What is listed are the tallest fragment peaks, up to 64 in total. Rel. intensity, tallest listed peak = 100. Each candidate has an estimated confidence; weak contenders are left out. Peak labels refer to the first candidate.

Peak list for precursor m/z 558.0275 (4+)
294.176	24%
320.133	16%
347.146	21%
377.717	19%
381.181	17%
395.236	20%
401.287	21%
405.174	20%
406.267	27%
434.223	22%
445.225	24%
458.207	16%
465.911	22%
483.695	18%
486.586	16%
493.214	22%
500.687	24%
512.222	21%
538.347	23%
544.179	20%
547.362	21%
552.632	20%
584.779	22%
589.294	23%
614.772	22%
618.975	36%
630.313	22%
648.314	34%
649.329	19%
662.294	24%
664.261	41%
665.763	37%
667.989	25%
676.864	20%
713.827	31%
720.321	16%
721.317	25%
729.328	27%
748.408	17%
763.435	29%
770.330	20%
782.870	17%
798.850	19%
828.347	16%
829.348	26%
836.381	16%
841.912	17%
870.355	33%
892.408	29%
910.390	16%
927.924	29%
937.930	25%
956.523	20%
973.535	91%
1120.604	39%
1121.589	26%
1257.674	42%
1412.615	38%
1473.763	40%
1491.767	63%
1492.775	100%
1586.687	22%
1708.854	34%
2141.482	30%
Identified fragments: y3 +IIR 401.287; y4 +H 538.347; y8 973.535; y9 +F 1120.604; y10 +H 1257.674; y12 +PH 1491.767; y15+++ +FTD 618.975; y8-NH3 956.523; y12-H2O 1473.763; b7-H2O 720.321; y12 13C 1492.775
Peptide: SISSFTDPHHFPSHNHIIR
Match confidence: 0.90
Alternatives: -
Modified residues: none
Error: -3.0 ppm
Explained intensity: 28%

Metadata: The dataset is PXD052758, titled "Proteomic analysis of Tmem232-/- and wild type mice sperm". Species: Mus musculus. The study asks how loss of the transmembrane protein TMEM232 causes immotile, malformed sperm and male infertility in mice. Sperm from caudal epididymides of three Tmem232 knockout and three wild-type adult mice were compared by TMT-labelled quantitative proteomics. Sample conditions: material: sperm from caudal epididymis; time: 8 weeks old; multiplexed genotypes: Tmem232 knockout and wild type. Digestion enzyme: trypsin. Measurements were performed with timsTOF Pro as the instrument. The software merged each recognised isotope cluster into one peak at charge 1.